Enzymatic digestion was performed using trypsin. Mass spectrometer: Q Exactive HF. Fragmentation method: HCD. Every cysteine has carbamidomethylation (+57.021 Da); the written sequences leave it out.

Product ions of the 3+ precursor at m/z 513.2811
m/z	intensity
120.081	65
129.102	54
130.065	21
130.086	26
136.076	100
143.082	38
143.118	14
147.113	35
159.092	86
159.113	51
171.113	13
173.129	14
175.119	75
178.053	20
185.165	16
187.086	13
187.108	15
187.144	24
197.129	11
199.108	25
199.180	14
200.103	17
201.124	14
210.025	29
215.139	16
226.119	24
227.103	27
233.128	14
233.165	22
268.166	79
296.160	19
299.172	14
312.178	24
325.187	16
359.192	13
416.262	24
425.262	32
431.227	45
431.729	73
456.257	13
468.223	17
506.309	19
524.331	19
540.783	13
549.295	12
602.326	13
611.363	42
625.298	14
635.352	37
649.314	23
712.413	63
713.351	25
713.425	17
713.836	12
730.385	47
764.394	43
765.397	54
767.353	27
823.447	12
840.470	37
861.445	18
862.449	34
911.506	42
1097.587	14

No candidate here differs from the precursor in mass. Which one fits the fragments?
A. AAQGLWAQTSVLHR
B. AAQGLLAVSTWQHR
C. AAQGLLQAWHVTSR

A.

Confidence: high
Peak identities: 143.082 (b2); 159.092 (Imm-W); 175.119 (y1); 299.172 (int QGL); 312.178 (y2); 425.262 (y3); 456.257 (y8^2); 524.331 (y4); 540.783 (y9-NH3^2); 549.295 (y9^2); 611.363 (y5); 712.413 (y6); 823.447 (y7-NH3); 840.470 (y7); 911.506 (y8); 1097.587 (y9)